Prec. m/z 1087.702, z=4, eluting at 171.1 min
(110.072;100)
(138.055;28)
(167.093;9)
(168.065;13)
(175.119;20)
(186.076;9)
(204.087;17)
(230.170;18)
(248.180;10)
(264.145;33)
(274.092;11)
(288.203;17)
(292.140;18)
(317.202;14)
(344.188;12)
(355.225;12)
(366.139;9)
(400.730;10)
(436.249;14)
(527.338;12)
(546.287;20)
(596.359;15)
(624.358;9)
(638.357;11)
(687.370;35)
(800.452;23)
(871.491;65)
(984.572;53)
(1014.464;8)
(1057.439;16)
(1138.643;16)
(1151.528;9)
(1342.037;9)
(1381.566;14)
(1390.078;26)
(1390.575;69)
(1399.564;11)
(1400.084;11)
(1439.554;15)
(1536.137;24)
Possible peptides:
1. [TMT6plex]-SPLC[Carbamidomethyl]LALPGHPGALEGRPEEDEDT[Phospho]EDS[Phospho]EES[Phospho]DEELR (0.60)
2. none of these (0.40)
What each peak is: H immonium at 110.072, y1 at 175.119, intact tag at 230.170, y2 at 288.203, internal PGH at 292.140, b1 at 317.202, b3 at 527.338, y4 at 546.287, b10++ at 638.357, b4 at 687.370, b5 at 800.452, b6 at 871.491, b7 at 984.572, b9 at 1138.643

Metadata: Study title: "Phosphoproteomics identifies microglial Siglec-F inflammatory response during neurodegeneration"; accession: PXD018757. Material from Mus musculus was analysed. The proteins were cleaved with trypsin. Fragmentation = HCD.